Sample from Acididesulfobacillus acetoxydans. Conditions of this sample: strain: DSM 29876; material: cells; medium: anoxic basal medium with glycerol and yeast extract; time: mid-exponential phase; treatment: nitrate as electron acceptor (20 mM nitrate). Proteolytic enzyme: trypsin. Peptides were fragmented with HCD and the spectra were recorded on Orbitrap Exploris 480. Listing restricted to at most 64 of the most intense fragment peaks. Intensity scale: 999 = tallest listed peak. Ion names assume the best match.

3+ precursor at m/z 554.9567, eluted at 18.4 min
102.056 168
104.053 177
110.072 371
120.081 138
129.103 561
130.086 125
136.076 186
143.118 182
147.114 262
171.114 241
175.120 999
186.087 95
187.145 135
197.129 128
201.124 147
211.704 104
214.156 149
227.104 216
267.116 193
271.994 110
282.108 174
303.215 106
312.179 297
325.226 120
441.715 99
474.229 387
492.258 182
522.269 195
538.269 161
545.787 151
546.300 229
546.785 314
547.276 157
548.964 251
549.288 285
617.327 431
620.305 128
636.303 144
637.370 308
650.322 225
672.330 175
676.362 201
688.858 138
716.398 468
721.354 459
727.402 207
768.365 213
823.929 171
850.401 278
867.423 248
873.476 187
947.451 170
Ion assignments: 129.10 y1-18, 716.40 b6, 721.35 y7, 617.33 b5, 474.23 y9^2, 549.29 b10-17^2, 850.40 y8, 147.11 y1, 650.32 y6, 136.08 immonium Y, 104.05 immonium M, 947.45 y9, 102.06 immonium E, 130.09 y1-17, 325.23 b3
Putative peptide: KPVYEVPEATMAAEK
Est. probability: 99%
Alternatives: none
PTMs: none | Theoretical neutral mass: 1661.8335 Da | Share of listed intensity explained: 36% | Backbone bonds with an ion: 7 of 14 | Protein: UvrABC system protein B (uvrB, A0A8S0XAC8) | Organism: Acididesulfobacillus acetoxydans | Order taken from the database: K1-V3, Y4-E5, T10-E14